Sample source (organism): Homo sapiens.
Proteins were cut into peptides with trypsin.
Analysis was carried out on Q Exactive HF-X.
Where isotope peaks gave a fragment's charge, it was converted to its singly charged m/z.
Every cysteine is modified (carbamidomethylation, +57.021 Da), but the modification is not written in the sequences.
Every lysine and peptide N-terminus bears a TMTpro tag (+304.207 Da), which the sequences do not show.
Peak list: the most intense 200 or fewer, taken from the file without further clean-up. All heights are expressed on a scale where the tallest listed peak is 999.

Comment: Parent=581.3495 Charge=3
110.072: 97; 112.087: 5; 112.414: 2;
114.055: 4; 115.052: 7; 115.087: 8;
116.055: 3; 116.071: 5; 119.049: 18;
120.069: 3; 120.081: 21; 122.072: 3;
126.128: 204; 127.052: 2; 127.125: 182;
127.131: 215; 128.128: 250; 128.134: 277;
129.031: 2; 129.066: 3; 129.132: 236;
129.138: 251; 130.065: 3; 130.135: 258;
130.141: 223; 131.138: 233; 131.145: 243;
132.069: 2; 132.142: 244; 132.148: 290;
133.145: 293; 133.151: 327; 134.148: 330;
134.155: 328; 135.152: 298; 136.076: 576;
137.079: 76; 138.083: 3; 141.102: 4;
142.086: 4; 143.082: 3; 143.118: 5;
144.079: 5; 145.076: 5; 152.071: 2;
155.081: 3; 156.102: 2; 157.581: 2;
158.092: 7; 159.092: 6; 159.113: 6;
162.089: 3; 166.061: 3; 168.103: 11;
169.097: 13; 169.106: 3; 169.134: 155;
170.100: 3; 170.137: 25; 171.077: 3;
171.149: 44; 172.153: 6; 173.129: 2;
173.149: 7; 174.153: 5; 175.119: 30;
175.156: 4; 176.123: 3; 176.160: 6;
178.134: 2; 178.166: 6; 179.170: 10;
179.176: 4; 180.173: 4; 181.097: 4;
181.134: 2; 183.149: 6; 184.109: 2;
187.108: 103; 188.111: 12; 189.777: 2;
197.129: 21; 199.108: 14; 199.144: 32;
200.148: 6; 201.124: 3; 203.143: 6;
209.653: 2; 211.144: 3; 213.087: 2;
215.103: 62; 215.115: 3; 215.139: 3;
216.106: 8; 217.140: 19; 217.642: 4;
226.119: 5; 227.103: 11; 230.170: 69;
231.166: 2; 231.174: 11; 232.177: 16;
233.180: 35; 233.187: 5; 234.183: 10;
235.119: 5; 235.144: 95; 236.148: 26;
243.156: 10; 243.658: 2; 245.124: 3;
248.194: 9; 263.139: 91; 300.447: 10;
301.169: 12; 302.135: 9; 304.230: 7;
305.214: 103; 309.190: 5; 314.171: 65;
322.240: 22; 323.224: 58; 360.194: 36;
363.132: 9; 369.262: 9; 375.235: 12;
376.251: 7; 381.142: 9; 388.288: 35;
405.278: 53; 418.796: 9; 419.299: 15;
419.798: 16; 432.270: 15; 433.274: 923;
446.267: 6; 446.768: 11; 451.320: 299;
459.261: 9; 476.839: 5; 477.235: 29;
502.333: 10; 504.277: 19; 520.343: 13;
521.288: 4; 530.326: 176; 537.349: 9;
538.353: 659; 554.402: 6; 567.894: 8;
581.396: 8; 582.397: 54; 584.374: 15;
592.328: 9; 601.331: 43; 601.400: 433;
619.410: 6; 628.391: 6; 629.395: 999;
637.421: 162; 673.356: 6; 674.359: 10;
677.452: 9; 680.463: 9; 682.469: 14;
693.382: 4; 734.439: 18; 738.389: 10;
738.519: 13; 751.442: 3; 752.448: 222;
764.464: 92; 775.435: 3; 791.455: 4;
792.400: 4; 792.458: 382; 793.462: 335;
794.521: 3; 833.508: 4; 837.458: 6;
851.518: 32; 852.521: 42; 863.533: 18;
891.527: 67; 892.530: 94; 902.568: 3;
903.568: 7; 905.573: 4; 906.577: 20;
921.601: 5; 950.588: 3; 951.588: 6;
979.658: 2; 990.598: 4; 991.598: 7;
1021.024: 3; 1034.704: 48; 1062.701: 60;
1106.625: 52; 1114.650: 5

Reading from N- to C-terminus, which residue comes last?
K, that is, lysine.

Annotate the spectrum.
451.32 = y_1, 538.35 = y_2, 637.42 = y_3, 752.45 = y_4, 851.52 = y_5, 950.59 = y_6, 433.27 = b_1, 530.33 = b_2, 629.40 = b_3, 792.46 = b_4, 891.53 = b_5, 990.60 = b_6, 520.34 = y_2-H2O, 619.41 = y_3-H2O, 734.44 = y_4-H2O, 833.51 = y_5-H2O, 775.44 = b_4-NH3, 405.28 = a_1, 502.33 = a_2, 601.40 = a_3, 764.46 = a_4, 863.53 = a_5, 159.11 = internal VS-CO, 169.10 = internal VS-H2O, 169.13 = internal PV-CO, 171.15 = internal VV-CO, 187.11 = internal VS, 197.13 = internal PV, 199.14 = internal VV, 215.10 = internal VD, 235.14 = internal VY-CO, 263.14 = internal VY, 302.14 = internal DVS, 314.17 = internal VVD, 360.19 = internal PVY, 459.26 = internal PVYV, 477.24 = internal YVVD, 673.36 = internal PVYVVD, 136.08 = Y immonium, 305.21 = cleaved tag, 126.13 = reporter, 127.13 = reporter, 127.13 = reporter, 128.13 = reporter, 128.13 = reporter, 129.13 = reporter, 129.14 = reporter, 130.14 = reporter, 130.14 = reporter, 131.14 = reporter, 131.15 = reporter, 132.14 = reporter, 132.15 = reporter, 133.15 = reporter, 133.15 = reporter, 134.15 = reporter, 134.16 = reporter, 135.15 = reporter, 137.08 = Y immonium isotope, 138.08 = Y immonium 2nd isotope, 170.10 = internal VS-H2O isotope, 170.14 = internal PV-CO isotope, 172.15 = internal VV-CO isotope, 188.11 = internal VS isotope, 200.15 = internal VV isotope, 216.11 = internal VD isotope, 236.15 = internal VY-CO isotope, 793.46 = b_4 isotope

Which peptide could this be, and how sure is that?
QPVYVVDVSK
Estimated probability: 0.99
Close rivals: none found